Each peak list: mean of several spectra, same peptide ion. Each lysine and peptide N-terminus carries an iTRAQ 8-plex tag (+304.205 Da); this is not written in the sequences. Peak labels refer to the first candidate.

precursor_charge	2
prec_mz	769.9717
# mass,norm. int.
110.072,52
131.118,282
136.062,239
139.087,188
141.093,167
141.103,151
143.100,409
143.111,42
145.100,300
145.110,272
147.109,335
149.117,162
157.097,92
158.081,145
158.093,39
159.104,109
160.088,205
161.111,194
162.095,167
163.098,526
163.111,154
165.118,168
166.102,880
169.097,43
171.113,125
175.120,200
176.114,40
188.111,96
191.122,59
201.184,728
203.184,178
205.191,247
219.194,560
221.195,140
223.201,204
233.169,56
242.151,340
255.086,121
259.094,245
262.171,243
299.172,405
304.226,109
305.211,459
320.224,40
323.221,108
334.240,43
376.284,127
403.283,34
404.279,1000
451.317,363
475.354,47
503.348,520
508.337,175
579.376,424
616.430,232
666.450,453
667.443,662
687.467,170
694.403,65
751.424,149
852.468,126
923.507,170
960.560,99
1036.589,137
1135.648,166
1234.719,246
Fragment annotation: 404.279 is b(1) | 503.348 is b(2) | 305.211 is whole tag | 579.376 is y(3) | 451.317 is y(1) | 616.430 is b(3) | 508.337 is y(2) | 687.467 is b(4) | 923.507 is y(7) | 1135.648 is y(9) | 751.424 is y(5) | 1036.589 is y(8) | 376.284 is a(1) | 852.468 is y(6) | 960.560 is b(7) | 694.403 is y(4) | 475.354 is a(2)
Best candidate: VVLATGN[+0.9840]AGK (99%)
Elemental formula: C54[13C]14H119N17[15N]2O20; Calculated mass: 1537.9289 Da; Bonds covered: 9 of 9

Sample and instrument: The sample comes from Escherichia coli. Peptide fragmentation: HCD.